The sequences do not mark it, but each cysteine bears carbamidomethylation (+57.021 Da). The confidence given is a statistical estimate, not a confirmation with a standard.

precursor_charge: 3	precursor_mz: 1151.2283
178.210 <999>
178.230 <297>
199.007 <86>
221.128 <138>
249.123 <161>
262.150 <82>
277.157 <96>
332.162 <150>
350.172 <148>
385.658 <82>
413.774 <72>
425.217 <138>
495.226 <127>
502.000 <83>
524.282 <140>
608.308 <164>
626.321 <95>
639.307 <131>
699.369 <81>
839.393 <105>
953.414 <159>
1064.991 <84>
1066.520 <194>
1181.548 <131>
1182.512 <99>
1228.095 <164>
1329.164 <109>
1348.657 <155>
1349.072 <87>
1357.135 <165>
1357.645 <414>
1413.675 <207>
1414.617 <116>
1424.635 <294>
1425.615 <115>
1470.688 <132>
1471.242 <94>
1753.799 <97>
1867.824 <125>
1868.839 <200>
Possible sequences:
- TFTYLLGSDAAALLFNSK(+114.04)NEDLNAEDVYSR (firm, 99%)
Monoisotopic mass: 3450.6579 Da
Error: +1.5 ppm
Explained intensity: 56%
Protein match: Lanosterol 14-alpha demethylase (CYP51A1, Q16850)
Position in protein: 110-139
Organism: Homo sapiens
Assigned peaks: 262.150 y(2) +SR | 425.217 y(3) +Y | 524.282 y(4) +V | 639.307 y(5) +D | 839.393 y(7) +AE | 953.414 y(8) +N | 1066.520 y(9) +L | 1181.548 y(10) +D | 1424.635 y(12) +NE | 1753.799 y(14) +SK(+114.04) | 1867.824 y(15) +N | 1357.135 y(24)(2+) | 1413.675 y(25)(2+) +L | 249.123 b(2) +TF | 350.172 b(3) +T | 626.321 b(5) +YL | 332.162 b(3)-18 | 495.226 b(4)-18 | 608.308 b(5)-18 | 221.128 a(2) | 277.157 internal YL | 1357.645 y(24)(2+) isotope | 1868.839 y(15) isotope

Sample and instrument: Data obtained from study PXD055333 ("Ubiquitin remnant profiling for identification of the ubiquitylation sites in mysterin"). The specimen is from Homo sapiens. Experimental condition: strain: HEK293T; material: cells; genotype: mysterin RZ finger mutant (H4509A) overexpression; extract: K-ε-GG ubiquitin remnant peptide enrichment. Peptides were generated by digestion with trypsin. Measured on Orbitrap Fusion Lumos (HCD).